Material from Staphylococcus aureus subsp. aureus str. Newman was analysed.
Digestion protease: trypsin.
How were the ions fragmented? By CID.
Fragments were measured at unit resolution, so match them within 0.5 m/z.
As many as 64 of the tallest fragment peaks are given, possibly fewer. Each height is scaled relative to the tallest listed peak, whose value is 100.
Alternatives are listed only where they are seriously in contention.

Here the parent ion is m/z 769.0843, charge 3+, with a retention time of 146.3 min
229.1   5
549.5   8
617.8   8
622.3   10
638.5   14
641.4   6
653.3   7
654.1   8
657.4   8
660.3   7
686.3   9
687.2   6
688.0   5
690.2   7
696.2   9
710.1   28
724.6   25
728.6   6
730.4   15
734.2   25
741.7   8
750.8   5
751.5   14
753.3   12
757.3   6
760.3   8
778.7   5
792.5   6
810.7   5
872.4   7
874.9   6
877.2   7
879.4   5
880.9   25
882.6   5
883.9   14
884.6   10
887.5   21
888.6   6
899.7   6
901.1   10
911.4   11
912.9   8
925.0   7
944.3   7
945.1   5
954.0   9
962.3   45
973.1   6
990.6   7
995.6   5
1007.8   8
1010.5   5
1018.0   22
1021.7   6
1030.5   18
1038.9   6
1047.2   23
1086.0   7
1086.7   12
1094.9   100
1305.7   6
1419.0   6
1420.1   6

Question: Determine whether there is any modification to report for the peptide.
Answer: Yes, record a heavy SILAC label on K17.

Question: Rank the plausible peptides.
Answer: VLINVVNFYENLLNNYK[Label:13C(6)15N(2)]EV (prob. 99%)

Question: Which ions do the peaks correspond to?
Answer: 229.1: y2-H2O, 622.3: y10++, 638.5: b6, 653.3: b11++, 660.3: y5, 710.1: b12++, 874.9: y14-H2O++, 880.9: b15++, 882.6: b8-NH3, 883.9: y14++, 887.5: y7, 888.6: y7 isotope, 962.3: b16++, 990.6: y16++, 1030.5: b17++, 1047.2: y17++, 1094.9: b18++, 1305.7: b11

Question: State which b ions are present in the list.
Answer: b6, b11, b12, b15, b16, b17 and b18.

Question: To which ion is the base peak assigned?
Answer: m/z 1094.9 is labelled b18++, which refers to the first 18 residues (VLINVVNFYENLLNNYKE), charge 2+.

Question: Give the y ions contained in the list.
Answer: y5, y7, y10, y14, y16 and y17.

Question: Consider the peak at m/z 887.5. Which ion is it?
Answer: m/z 887.5 is identified as y7, representing the last 7 residues (LNNYKEV), charge 1+.